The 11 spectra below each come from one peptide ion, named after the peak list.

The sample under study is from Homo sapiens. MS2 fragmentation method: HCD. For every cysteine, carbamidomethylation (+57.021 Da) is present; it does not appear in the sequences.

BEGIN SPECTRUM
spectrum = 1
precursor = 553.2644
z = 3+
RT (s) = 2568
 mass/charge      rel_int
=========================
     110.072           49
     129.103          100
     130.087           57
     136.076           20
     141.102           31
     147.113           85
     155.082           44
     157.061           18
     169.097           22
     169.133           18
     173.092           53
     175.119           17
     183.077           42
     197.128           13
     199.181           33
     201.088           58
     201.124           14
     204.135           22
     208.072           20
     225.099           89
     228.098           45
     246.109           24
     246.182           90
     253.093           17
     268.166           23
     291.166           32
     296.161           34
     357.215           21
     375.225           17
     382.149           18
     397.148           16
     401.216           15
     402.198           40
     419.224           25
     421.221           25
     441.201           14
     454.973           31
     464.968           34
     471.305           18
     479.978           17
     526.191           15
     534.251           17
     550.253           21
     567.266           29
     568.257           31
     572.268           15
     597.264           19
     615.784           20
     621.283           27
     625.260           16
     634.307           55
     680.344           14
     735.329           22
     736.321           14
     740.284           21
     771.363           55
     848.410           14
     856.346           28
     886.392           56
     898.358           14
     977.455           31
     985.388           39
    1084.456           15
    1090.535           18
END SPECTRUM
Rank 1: PAFN[+0.9840]HIELNSDQSGK
Posterior probability: 90%
Next best: PAFNHIELNSDQSGK picked at isotope +1 10%
Peak annotations, assuming the first:
- y1, 147.113
- y2, 204.135
- y3, 291.166
- y4, 419.224
- y5, 534.251
- y6, 621.283
- y7, 735.329
- y8, 848.410
- y9, 977.455
- y10, 1090.535
- b2, 169.097
- b5, 568.257
- y1-H2O, 129.103
- y1-NH3, 130.087
- y4-H2O, 401.216
- y4-NH3, 402.198
- a2, 141.102
- Imm-H, 110.072

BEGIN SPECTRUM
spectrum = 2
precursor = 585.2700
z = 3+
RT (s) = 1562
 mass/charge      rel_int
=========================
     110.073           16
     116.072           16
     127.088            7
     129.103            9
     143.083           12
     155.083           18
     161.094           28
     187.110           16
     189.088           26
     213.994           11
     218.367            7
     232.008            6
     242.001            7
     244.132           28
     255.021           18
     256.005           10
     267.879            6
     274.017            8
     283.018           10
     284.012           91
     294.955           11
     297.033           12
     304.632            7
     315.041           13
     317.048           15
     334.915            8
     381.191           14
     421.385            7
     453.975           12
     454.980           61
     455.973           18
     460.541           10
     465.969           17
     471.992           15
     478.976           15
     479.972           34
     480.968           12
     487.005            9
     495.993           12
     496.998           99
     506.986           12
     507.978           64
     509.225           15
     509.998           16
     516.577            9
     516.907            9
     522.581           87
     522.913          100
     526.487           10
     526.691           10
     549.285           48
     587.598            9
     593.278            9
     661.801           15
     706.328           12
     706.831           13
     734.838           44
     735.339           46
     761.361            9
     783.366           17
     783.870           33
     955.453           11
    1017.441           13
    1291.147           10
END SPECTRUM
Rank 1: STPGSGSGPAHGPDPAHGPA
Posterior probability: 90%
Peak annotations:
- y2, 187.110
- y3, 244.132
- y4, 381.191
- y6, 549.285
- y8, 761.361
- y10, 955.453
- y16^2, 706.328
- y17^2, 734.838
- y18^2, 783.366
- y18^3, 522.581
- b2, 189.088
- a2, 161.094
- Imm-H, 110.073
- y18^3 iso1, 522.913
- y16^2 iso1, 706.831
- y17^2 iso1, 735.339

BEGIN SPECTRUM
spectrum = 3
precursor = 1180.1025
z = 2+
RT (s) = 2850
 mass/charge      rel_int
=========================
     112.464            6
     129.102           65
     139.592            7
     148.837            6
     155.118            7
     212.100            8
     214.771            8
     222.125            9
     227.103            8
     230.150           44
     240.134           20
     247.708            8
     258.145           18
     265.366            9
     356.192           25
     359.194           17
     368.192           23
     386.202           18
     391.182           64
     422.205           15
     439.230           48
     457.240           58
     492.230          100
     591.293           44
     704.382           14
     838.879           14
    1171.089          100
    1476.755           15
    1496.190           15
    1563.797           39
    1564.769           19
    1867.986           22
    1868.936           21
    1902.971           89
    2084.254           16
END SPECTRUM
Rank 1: EKQAPELSLSSQDLELVTKED
Posterior probability: 90%
Peak annotations:
- y3, 391.182
- y4, 492.230
- y5, 591.293
- y6, 704.382
- y13, 1476.755
- y14, 1563.797
- y17, 1902.971
- b2, 258.145
- b3, 386.202
- b4, 457.240
- b17, 1867.986
- b2-H2O, 240.134
- b3-H2O, 368.192
- b4-H2O, 439.230
- a2, 230.150
- prec-H2O^2, 1171.089
- internal PE, 227.103
- internal TKE, 359.194

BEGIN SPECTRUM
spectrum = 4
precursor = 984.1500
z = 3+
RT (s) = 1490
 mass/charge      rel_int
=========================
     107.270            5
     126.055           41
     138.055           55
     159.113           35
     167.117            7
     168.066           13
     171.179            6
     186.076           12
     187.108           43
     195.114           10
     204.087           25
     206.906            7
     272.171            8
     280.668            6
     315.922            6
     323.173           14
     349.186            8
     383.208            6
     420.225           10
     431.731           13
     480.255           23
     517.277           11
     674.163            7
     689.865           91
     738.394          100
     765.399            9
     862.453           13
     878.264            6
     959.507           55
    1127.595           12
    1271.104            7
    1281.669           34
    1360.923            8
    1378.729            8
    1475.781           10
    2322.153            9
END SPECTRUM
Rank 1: SVAPSSTNVESSAEGAPPPGPAPPPATSHPR picked at isotope +1
Posterior probability: 90%
Peak annotations:
- y2, 272.171
- y7, 765.399
- y7^2, 383.208
- y8, 862.453
- y8^2, 431.731
- y9, 959.507
- y9^2, 480.255
- y11, 1127.595
- y13, 1281.669
- y14, 1378.729
- y14^2, 689.865
- y15, 1475.781
- y15^2, 738.394
- b2, 187.108
- a2, 159.113
- internal PP-CO, 167.117
- internal PP, 195.114
- internal GAPP, 323.173
- internal PPPG, 349.186
- internal PPGPA, 420.225
- internal PPPGPA, 517.277

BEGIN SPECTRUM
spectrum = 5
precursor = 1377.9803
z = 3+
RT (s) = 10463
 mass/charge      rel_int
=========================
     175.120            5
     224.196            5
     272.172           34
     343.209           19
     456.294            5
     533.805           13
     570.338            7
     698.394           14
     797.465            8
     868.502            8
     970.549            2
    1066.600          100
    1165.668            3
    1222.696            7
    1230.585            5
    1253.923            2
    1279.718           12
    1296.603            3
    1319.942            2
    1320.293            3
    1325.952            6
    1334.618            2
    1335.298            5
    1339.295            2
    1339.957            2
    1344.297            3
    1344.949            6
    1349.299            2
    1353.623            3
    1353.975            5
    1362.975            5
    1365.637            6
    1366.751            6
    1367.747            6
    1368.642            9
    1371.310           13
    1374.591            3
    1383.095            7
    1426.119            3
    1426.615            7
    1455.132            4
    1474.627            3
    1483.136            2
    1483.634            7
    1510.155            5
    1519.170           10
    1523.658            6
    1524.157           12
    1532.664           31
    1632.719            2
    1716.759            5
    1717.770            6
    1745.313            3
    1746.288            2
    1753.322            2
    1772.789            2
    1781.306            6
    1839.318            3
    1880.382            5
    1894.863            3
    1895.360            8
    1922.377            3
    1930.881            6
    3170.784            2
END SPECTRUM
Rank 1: [+42.0106]-SECPDRLAMDFGGAGAAQQGLTDSCQSGGVPTAVQNLAPR
Posterior probability: 90%
Peak annotations:
- y1, 175.120
- y2, 272.172
- y3, 343.209
- y4, 456.294
- y5, 570.338
- y6, 698.394
- y7, 797.465
- y8, 868.502
- y10, 1066.600
- y10^2, 533.805
- y11, 1165.668
- y12, 1222.696
- y13, 1279.718
- y14, 1366.751
- b32^2, 1632.719
- b34^2, 1717.770
- b37^2, 1895.360
- b38^2, 1930.881
- b26-H2O^2, 1374.591
- b35-H2O^2, 1772.789
- b38-NH3^2, 1922.377
- y14 iso1, 1367.747

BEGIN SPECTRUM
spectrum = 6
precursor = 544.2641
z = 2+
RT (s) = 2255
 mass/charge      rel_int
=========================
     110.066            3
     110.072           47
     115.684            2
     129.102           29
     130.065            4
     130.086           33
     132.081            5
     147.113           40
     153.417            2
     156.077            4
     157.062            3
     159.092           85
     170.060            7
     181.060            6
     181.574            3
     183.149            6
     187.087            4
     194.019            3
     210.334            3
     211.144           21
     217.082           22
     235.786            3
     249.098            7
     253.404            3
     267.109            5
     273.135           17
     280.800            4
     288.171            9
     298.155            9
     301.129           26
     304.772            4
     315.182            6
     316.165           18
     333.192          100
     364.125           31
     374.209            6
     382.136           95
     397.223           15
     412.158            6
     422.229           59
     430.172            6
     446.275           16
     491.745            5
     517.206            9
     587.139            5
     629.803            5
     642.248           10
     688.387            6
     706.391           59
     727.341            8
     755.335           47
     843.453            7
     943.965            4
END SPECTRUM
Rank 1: DEHYPLWK
Posterior probability: 85%
Next best: DEHPYLWK 10%
Peak annotations, assuming the first:
- y1, 147.113
- y2, 333.192
- y3, 446.275
- y5, 706.391
- y6, 843.453
- y6^2, 422.229
- b3, 382.136
- b5, 642.248
- b6, 755.335
- y1-H2O, 129.102
- y1-NH3, 130.086
- y2-H2O, 315.182
- y2-NH3, 316.165
- b3-H2O, 364.125
- a2, 217.082
- a6, 727.341
- internal PL-CO, 183.149
- internal PL, 211.144
- internal EH-H2O, 249.098
- internal EH, 267.109
- internal HY-CO, 273.135
- internal HY, 301.129
- internal YPL, 374.209
- internal PLW, 397.223
- internal EHY-H2O, 412.158
- internal EHY, 430.172
- Imm-H, 110.072
- Imm-W, 159.092

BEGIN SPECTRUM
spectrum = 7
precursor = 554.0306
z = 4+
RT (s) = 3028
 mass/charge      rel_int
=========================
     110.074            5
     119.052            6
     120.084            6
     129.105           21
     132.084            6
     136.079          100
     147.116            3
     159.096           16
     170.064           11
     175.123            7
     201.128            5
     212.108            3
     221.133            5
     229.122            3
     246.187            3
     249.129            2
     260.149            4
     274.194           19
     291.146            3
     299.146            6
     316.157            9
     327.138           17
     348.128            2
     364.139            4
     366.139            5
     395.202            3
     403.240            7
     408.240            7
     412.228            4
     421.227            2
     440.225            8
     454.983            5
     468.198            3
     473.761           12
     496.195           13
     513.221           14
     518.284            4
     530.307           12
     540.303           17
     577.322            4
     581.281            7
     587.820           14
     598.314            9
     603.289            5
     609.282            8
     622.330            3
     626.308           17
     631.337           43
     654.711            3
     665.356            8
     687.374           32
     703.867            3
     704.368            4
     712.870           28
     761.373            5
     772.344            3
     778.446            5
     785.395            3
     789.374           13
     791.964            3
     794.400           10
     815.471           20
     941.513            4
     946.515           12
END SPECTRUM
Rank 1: WPNDIYYSDLM[+15.9949]KIGGVLVN
Posterior probability: 90%
Peak annotations:
- y9, 946.515
- y9^2, 473.761
- y10^2, 530.307
- y11^2, 587.820
- y12^2, 631.337
- y13^2, 712.870
- y14^2, 794.400
- y12-H2O^2, 622.330
- y13-H2O^2, 703.867
- y13-NH3^2, 704.368
- y14-H2O^2, 785.395

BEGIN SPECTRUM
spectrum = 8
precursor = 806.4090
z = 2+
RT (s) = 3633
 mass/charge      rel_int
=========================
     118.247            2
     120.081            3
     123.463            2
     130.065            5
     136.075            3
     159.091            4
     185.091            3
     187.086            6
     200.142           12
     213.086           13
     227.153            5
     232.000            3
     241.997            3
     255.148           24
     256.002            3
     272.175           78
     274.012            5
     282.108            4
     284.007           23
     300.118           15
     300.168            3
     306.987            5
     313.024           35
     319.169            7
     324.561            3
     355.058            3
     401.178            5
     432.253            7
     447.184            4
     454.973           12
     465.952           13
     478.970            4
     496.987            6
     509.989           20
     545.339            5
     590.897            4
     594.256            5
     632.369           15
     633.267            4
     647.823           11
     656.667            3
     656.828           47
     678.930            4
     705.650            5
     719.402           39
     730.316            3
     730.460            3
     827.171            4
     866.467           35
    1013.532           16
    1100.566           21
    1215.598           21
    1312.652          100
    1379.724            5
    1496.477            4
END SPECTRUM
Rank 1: WIPDSFFSSLLSGR
Posterior probability: 99%
Peak annotations:
- y3, 319.169
- y4, 432.253
- y5, 545.339
- y6, 632.369
- y7, 719.402
- y8, 866.467
- y9, 1013.532
- y10, 1100.566
- y11, 1215.598
- y12, 1312.652
- y12^2, 656.828
- b2, 300.168
- y12-H2O^2, 647.823
- a2, 272.175
- internal PD-CO, 185.091
- internal PD, 213.086
- internal PDS-H2O, 282.108
- internal PDS, 300.118
- internal PDSF, 447.184
- internal PDSFF, 594.256
- Imm-F, 120.081
- Imm-W, 159.091

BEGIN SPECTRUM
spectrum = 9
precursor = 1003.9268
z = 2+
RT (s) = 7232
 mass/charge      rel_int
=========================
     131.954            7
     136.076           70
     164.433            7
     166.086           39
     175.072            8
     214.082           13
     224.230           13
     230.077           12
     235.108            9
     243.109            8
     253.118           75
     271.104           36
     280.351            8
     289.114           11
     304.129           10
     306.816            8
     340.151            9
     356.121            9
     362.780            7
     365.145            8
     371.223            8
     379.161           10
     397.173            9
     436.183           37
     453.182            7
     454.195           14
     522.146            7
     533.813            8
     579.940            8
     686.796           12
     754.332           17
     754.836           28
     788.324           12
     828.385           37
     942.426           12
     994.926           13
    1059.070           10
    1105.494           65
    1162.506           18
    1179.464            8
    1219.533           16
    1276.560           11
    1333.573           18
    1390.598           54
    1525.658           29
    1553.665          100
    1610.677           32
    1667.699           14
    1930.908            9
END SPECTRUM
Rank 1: [+43.0058]-QAPGGYGGGNGSSPGPEGFDR
Posterior probability: 90%
Peak annotations:
- y11, 1105.494
- y12, 1219.533
- y13, 1276.560
- y14, 1333.573
- y15, 1390.598
- y16, 1553.665
- y17, 1610.677
- y18, 1667.699
- b2, 243.109
- b9, 788.324
- y15-H2O^2, 686.796
- prec-H2O^2, 994.926
- internal SS, 175.072
- Imm-Y, 136.076

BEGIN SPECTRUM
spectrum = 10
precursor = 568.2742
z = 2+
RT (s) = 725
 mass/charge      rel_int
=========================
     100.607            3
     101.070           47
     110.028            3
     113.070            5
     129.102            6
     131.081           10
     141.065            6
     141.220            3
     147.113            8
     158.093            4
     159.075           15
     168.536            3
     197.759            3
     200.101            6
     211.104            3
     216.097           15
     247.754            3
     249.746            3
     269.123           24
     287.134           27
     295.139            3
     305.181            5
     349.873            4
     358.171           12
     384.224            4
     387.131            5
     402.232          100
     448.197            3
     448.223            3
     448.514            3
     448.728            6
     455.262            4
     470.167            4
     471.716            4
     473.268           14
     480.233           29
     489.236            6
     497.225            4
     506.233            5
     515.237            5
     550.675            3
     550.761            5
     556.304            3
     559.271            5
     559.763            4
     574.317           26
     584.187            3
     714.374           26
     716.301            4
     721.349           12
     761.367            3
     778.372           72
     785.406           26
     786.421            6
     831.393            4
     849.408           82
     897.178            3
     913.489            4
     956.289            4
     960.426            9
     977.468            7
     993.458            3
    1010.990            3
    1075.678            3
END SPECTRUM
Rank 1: ASQAGM[+15.9949]TAPGTK
Posterior probability: 99%
Peak annotations:
- y1, 147.113
- y3, 305.181
- y4, 402.232
- y5, 473.268
- y6, 574.317
- y7, 721.349
- y8, 778.372
- y9, 849.408
- y10, 977.468
- y10^2, 489.236
- b2, 159.075
- b3, 287.134
- b4, 358.171
- y1-H2O, 129.102
- y4-H2O, 384.224
- y5-H2O, 455.262
- y6-H2O, 556.304
- y8-CH4SO, 714.374
- y9-CH4SO, 785.406
- y9-H2O, 831.393
- y10-H2O^2, 480.233
- b2-H2O, 141.065
- b3-H2O, 269.123
- b8-H2O, 716.301
- a2, 131.081
- prec-H2O^2, 559.271
- prec-NH3^2, 559.763
- internal QA, 200.101
- internal SQ, 216.097
- Imm-Q, 101.070

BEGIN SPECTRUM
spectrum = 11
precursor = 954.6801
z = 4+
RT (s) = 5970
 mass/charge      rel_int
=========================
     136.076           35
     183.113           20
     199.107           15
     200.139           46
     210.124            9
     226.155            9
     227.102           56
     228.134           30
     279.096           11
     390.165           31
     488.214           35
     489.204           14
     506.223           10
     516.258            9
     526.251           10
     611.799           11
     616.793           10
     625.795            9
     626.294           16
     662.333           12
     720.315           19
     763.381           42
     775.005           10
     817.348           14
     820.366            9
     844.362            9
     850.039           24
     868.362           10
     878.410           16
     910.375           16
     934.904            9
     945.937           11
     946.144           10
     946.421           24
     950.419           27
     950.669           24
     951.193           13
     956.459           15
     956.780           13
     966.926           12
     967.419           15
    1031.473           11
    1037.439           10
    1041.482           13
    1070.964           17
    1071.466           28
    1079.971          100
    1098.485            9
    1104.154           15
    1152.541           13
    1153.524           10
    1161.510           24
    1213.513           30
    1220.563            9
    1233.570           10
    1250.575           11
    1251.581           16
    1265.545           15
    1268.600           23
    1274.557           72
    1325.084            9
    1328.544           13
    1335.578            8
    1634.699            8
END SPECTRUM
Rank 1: QVYDPKYCLTPEYPELGEPAHN[+0.9840]HHAHNYYNSA
Posterior probability: 85%
Peak annotations:
- y7, 868.362
- y10, 1213.513
- y11, 1328.544
- y12^3, 489.204
- y14^2, 817.348
- y16^2, 910.375
- y17^2, 966.926
- y19^2, 1079.971
- y19^3, 720.315
- y20^2, 1161.510
- y22^2, 1274.557
- y22^3, 850.039
- y23^2, 1325.084
- y28^3, 1104.154
- b2, 228.134
- b4, 506.223
- b10, 1268.600
- y19-H2O^2, 1070.964
- y19-NH3^2, 1071.466
- y22-H2O^2, 1265.545
- b2-H2O, 210.124
- b4-H2O, 488.214
- b8-NH3, 1037.439
- b10-H2O, 1250.575
- b10-NH3, 1251.581
- b10-H2O^2, 625.795
- b10-NH3^2, 626.294
- b13-H2O^2, 820.366
- a2, 200.139
- prec-NH3^4, 950.419
- internal TP, 199.107
- internal PK, 226.155
- internal PE, 227.102
- internal YD, 279.096
- internal PEY, 390.165
- internal PELGE, 526.251
- internal PKYCL, 662.333
- internal PKYCLT, 763.381
- Imm-Y, 136.076
- prec-NH3^4 iso1, 950.669